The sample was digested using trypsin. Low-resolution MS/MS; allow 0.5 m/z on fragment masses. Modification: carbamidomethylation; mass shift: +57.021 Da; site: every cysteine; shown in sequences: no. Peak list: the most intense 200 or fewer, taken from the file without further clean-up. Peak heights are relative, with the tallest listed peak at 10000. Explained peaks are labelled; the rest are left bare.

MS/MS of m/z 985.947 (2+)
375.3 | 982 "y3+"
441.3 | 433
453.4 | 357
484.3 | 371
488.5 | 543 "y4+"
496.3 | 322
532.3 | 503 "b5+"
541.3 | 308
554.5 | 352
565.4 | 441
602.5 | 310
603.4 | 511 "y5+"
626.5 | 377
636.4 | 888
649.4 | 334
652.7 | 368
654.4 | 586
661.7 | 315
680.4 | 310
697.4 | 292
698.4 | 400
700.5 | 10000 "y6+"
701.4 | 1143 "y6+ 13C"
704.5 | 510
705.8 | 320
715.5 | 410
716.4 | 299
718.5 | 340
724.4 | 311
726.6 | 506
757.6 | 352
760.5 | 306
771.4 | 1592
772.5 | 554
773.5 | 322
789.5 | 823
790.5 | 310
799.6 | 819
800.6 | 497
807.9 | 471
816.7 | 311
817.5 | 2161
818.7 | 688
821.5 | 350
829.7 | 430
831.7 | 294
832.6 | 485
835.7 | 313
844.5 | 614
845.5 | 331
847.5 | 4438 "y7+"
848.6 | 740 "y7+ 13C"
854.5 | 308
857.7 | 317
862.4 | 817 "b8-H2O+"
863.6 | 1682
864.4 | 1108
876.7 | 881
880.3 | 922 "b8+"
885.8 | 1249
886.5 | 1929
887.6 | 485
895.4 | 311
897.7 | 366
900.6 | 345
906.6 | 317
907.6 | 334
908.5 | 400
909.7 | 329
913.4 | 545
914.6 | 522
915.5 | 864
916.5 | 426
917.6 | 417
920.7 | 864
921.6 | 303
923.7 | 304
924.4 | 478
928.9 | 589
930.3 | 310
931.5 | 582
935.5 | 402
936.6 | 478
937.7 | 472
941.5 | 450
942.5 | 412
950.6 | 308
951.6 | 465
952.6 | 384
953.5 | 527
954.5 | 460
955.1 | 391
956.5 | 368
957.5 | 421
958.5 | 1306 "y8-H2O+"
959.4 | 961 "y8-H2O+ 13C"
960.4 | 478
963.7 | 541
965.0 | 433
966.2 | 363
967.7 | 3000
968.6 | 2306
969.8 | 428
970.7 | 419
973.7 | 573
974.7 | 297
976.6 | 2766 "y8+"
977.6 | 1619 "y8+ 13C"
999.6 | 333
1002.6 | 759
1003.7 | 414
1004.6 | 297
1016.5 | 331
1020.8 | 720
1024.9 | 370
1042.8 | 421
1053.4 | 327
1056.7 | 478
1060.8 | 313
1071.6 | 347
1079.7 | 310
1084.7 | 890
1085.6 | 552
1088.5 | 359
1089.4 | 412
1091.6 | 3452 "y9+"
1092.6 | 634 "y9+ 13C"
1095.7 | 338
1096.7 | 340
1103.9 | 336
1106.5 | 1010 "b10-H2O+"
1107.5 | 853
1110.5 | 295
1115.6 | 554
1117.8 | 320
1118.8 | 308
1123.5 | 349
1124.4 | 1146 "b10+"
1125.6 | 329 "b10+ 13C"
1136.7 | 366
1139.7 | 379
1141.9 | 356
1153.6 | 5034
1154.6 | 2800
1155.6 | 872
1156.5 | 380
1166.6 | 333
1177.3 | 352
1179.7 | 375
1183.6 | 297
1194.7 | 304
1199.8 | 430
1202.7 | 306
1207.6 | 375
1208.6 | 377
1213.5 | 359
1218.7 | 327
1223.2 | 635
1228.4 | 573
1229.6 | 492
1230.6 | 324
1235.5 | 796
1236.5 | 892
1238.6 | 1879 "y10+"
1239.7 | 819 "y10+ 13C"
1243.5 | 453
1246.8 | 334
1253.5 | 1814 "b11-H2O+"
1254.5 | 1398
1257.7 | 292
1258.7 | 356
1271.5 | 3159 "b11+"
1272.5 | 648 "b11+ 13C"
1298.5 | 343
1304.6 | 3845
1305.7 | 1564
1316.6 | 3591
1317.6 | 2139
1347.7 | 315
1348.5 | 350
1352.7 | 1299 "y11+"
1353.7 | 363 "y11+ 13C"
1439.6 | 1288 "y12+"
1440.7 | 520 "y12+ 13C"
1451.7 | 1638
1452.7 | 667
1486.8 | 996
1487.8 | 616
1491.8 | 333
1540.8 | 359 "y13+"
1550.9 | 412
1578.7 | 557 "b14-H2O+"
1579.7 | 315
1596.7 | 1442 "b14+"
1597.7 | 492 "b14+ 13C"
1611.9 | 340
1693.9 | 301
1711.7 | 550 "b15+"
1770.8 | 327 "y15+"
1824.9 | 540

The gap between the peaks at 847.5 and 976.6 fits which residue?
The distance between the peaks is 129.1, which fits the residue mass of glutamate (E), 129.0.

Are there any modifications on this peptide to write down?
No, nothing to report.

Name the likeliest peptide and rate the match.
1. SIDDTSNFDEFPDIDLK: 0.99